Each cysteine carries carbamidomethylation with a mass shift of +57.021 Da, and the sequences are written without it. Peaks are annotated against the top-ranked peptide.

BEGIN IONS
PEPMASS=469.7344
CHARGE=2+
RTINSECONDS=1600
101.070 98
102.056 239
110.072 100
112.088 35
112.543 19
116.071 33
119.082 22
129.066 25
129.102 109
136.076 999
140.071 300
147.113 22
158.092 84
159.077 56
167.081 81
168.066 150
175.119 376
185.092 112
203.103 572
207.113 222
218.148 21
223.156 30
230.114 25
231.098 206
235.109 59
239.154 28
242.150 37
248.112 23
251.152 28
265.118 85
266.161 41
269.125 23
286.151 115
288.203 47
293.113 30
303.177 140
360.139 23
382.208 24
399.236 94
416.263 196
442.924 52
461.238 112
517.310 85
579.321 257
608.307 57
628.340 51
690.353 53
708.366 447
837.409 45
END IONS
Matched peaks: 175.119: y1, 303.177: y2, 416.263: y3, 579.321: y4, 708.366: y5, 837.409: y6, 231.098: b2, 360.139: b3, 158.092: y1-NH3, 286.151: y2-NH3, 399.236: y3-NH3, 690.353: y5-H2O, 203.103: a2, 242.150: internal LQ, 265.118: internal EY-CO, 293.113: internal EY, 101.070: imm(Q), 102.056: imm(E), 112.088: imm(R-NH3), 136.076: imm(Y)
Peptide call: TEEYLQR
Match probability: 0.99
Calculated monoisotopic mass: 937.4505 Da; Error: +4.0 ppm; Intensity explained: 68%; Cleavages seen: 6 of 6; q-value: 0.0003; Measured neutral mass: 937.454 Da; Stretches of unproven order: none

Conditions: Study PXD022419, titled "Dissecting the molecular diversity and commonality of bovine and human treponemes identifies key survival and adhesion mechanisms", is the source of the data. Conditions of this sample: material: cell pellet. Peptides were generated by digestion with trypsin. Spectra from Q Exactive.